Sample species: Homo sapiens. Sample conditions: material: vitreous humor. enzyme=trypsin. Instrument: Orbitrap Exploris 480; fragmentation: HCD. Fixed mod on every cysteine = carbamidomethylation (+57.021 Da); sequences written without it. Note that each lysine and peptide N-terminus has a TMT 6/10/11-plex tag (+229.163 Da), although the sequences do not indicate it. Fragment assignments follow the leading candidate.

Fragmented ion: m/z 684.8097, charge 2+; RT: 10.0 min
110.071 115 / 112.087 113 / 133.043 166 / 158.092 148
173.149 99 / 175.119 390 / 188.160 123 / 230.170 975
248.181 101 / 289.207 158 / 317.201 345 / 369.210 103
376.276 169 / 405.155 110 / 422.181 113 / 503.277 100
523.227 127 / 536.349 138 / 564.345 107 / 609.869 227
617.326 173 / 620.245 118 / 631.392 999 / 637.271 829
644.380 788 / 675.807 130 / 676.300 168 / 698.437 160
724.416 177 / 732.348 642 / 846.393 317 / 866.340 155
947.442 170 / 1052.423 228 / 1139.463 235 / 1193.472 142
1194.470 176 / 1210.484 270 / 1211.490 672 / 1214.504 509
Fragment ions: 112.087 -> immonium R-NH3, 133.043 -> immonium C(cam), 158.092 -> y1-NH3, 175.119 -> y1, 230.170 -> tag ion, 289.207 -> a1, 317.201 -> b1, 405.155 -> y3-NH3, 422.181 -> y3, 503.277 -> b2, 523.227 -> y4, 617.326 -> b3, 620.245 -> y5-NH3, 637.271 -> y5, 675.807 -> p-H2O++, 676.300 -> p-NH3++, 732.348 -> b4, 846.393 -> b5, 866.340 -> y7, 947.442 -> b6, 1052.423 -> y8
Shortlist:
#1 SWNDNTCSR, 0.99
PTMs: only the fixed ones; Formula: C52[13C]4H86N17[15N]O20S; Precursor mass error: -3.1 ppm; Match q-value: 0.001; From protein: C-type lectin domain family 19 member A (CLEC19A, Q6UXS0); Organism: Homo sapiens; Order not shown by the fragments: C7-S8